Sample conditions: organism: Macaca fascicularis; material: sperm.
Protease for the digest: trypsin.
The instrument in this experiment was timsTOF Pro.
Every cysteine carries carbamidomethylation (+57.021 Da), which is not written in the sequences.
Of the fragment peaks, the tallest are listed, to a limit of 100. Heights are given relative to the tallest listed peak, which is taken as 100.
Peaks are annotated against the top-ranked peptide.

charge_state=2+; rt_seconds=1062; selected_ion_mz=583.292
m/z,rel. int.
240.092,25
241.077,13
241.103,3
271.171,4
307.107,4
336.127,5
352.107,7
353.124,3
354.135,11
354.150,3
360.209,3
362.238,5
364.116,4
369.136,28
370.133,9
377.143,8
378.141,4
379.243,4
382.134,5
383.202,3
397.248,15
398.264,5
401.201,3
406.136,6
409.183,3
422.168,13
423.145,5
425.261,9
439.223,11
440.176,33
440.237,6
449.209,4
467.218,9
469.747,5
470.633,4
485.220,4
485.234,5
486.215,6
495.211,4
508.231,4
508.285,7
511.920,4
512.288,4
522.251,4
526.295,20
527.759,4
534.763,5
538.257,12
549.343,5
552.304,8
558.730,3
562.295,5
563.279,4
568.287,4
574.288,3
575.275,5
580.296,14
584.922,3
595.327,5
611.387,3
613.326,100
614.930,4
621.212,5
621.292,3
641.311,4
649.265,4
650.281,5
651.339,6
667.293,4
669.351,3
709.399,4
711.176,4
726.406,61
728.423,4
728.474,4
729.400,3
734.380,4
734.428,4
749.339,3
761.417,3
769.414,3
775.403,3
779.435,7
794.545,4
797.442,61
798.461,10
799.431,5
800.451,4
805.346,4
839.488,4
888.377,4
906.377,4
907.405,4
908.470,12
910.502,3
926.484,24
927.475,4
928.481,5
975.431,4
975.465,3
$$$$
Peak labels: 397.248 is y3; 526.295 is y4; 613.326 is y5; 726.406 is y6; 797.442 is y7; 926.484 is y8; 240.092 is b2; 369.136 is b3; 440.176 is b4; 906.377 is b8; 379.243 is y3-H2O; 508.285 is y4-H2O; 779.435 is y7-H2O; 908.470 is y8-H2O; 352.107 is b3-NH3; 422.168 is b4-H2O; 423.145 is b4-NH3; 888.377 is b8-H2O; 574.288 is parent-H2O++; 336.127 is int(SEH-H2O); 354.135 is int(SEH); 401.201 is int(EALS); 467.218 is int(LSEH)
Possible identities:
1. [-17.0265]-QQEALSEHLK | 0.99
Modifications: cyclisation to pyroglutamate on the N-terminus; Molecular formula: C50H80N14O18; Monoisotopic mass: 1164.5775 Da; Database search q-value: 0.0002; Precursor neutral mass: 1164.569 Da